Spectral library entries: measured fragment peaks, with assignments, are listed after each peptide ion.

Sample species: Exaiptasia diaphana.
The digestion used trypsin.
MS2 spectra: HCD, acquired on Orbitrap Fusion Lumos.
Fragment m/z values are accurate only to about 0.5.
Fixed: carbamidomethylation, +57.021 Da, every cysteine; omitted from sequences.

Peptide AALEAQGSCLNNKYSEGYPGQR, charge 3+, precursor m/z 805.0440
115.20 15% (a(2))
129.12 29%
136.07 60% (immonium Y)
143.09 21% (b(2))
175.12 26% (y(1))
185.19 21%
199.25 15%
215.17 20%
226.15 15%
235.21 31%
243.18 42%
256.18 39% (b(3))
314.24 21%
333.20 16%
357.28 15% (a(4))
385.31 22% (b(4))
440.26 21% (y(4)-NH3)
456.36 15% (b(5))
457.30 100% (y(4))
458.31 28% (y(4)+i)
620.42 17% (y(5))
677.40 54% (y(6))
678.39 20% (y(6)+i)
707.00 16% (y(12)^2)
718.08 20%
731.59 18%
773.54 17%
787.50 39%
843.60 27% (y(14)^2)
847.40 15%
887.17 21% (y(15)^2)
893.52 84% (y(8))
894.45 36% (y(8)+i)
895.39 15%
906.75 19%
915.74 85% (y(16)^2)
916.66 33%
969.50 29%
970.77 44%
971.66 44%
972.49 19%
973.57 15%
979.71 34% (y(17)^2)
997.63 18%
1003.52 26%
1006.69 17%
1015.28 75% (y(18)^2)
1016.29 38%
1027.24 27%
1056.52 78% (y(9))
1057.48 48% (y(9)+i)
1058.58 19%
1070.81 18%
1071.76 16%
1075.37 32%
1076.28 33%
1079.74 47% (y(19)^2)
1122.60 18%
1136.61 16%
1184.68 19% (y(10))
1298.67 16% (y(11))
1323.63 16%
1324.65 18%
1412.78 18% (y(12))
Confidence: very high